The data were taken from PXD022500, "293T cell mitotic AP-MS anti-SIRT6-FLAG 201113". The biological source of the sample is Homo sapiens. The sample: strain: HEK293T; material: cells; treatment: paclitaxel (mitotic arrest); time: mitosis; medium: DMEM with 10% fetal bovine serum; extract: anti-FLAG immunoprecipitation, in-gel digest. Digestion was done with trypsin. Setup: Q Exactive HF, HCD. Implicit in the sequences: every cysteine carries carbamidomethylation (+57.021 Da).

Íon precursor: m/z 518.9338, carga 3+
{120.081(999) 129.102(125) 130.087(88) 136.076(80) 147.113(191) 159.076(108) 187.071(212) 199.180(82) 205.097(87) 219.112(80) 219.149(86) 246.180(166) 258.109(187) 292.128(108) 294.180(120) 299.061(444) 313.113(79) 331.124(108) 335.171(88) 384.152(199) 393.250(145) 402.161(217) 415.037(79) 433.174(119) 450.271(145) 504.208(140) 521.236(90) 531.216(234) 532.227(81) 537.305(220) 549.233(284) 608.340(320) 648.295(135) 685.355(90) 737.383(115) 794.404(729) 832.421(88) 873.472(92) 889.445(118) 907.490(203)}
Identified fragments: 120.081 is imm F | 129.102 is y1-H2O | 130.087 is y1-NH3 | 147.113 is y1 | 159.076 is int AS | 187.071 is int GE | 205.097 is int GF | 219.112 is int AF | 246.180 is y2 | 258.109 is int GEA | 292.128 is int SGF | 313.113 is b4-H2O | 331.124 is b4 | 384.152 is b5-H2O | 393.250 is y3 | 402.161 is b5 | 450.271 is y4 | 521.236 is a6 | 531.216 is b6-H2O | 537.305 is y5 | 549.233 is b6 | 608.340 is y6 | 648.295 is b7 | 737.383 is y7 | 794.404 is y8 | 907.490 is y9
Putative IDs: {"SGGEAFVLGEASGFVK": "99%"}
PTMs: none
Monoisotopic mass: 1553.7726 Da
Share of listed intensity explained: 77%
Organism: Homo sapiens
Residues the ladder does not order: S1-E4